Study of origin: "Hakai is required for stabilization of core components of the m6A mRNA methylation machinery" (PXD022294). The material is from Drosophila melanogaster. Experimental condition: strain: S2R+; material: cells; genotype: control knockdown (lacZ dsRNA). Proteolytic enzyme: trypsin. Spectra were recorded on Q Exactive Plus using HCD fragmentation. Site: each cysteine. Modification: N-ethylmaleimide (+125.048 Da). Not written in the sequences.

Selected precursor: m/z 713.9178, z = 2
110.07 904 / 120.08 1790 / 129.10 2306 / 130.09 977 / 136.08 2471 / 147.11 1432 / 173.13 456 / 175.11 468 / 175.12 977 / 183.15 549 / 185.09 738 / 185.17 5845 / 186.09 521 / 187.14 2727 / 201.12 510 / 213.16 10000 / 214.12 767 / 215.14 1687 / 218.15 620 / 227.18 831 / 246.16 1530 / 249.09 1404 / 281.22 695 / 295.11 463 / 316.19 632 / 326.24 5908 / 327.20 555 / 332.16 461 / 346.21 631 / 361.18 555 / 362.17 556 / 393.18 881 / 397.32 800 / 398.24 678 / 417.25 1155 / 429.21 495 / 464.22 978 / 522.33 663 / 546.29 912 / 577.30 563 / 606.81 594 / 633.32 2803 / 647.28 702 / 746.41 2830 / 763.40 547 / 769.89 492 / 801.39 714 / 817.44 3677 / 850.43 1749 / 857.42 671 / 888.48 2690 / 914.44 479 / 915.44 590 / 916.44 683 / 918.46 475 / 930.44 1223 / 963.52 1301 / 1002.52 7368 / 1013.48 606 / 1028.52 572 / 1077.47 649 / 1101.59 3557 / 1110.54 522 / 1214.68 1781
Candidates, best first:
1. VLLVNAALSEAQAK - almost certain, 99%
Monoisotopic mass: 1425.8191 Da
Precursor error: +1.3 ppm
Matched intensity: 63%
Bond coverage: 12 of 13
Order not shown by the fragments: V1-L2
Annotation:
129.10: y1-18
130.09: y1-17
147.11: y1
185.17: a2
186.09: int NA
201.12: y2-17
213.16: b2
214.12: int VN
218.15: y2
227.18: int LL
326.24: b3
327.20: int LVN
346.21: y3
398.24: int LVNA
417.25: y4
522.33: b5-17
546.29: y5
633.32: y6
746.41: y7
817.44: y8
888.48: y9
1002.52: y10
1101.59: y11
1214.68: y12